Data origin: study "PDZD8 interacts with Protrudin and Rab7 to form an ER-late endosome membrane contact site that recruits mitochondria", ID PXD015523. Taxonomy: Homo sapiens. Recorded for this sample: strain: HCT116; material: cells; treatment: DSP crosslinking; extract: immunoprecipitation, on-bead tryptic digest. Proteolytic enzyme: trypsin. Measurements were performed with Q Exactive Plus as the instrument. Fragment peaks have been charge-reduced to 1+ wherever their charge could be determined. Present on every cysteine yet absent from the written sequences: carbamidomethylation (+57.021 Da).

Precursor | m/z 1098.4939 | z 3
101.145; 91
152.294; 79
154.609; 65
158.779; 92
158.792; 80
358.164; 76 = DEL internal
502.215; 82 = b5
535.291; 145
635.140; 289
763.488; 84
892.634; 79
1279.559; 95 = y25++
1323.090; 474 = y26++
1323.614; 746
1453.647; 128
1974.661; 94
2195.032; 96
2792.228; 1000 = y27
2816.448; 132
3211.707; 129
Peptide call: GSDELFSTCVTNGPFIMSSNSASAANGNDSKK - 60%
Neutral mass: 3292.460 Da